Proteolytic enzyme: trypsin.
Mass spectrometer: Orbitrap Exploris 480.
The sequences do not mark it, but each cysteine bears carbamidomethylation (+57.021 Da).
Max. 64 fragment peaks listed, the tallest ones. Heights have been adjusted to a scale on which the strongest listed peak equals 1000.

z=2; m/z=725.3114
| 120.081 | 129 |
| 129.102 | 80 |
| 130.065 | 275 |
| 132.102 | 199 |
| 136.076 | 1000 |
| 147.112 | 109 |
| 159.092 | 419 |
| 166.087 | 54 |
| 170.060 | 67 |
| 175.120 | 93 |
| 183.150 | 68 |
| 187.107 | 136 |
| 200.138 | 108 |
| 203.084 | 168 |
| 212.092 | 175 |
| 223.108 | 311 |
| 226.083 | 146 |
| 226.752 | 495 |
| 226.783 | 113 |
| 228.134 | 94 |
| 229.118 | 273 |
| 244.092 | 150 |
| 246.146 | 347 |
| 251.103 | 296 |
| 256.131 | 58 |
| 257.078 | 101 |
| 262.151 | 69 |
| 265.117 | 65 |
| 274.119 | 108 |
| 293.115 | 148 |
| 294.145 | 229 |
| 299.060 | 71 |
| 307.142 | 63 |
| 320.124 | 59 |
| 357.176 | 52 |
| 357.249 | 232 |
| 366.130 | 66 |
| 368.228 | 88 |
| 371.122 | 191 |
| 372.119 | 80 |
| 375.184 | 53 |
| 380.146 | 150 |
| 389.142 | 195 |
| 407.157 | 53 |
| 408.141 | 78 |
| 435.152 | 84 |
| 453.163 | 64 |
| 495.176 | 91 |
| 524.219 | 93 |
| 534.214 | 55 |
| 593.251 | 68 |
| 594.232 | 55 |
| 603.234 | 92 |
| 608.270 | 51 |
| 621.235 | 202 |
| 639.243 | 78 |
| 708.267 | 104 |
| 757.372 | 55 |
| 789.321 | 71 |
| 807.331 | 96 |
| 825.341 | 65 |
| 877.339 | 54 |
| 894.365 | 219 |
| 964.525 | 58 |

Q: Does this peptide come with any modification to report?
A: No modifications to list.

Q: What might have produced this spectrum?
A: WSDYSSVSYENL (prob. 0.99)

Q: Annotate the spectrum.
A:
| m/z | ion |
|---|---|
| 132.102 | y1 |
| 136.076 | imm. Y |
| 159.092 | imm. W |
| 228.134 | y2-H2O |
| 229.118 | y2-NH3 |
| 246.146 | y2 |
| 274.119 | b2 |
| 357.176 | y3-H2O |
| 366.130 | internal SDY |
| 375.184 | y3 |
| 380.146 | internal SYE |
| 389.142 | b3 |
| 407.157 | internal YEN |
| 453.163 | internal SDYS |
| 621.235 | b5-H2O |
| 639.243 | b5 |
| 708.267 | b6-H2O |
| 807.331 | b7-H2O |
| 825.341 | b7 |
| 894.365 | b8-H2O |

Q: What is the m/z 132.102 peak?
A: The peak at m/z 132.102 is the ion y1, which here means the last residue (L), charge 1+.

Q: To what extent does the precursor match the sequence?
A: m/z (calc) = 725.3121; error = -0.9 ppm.

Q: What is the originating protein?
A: BATXCTL36 (A0A1L8D623, Bothrops atrox), residues 113 to 124.

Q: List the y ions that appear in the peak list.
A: y1, y2 and y3.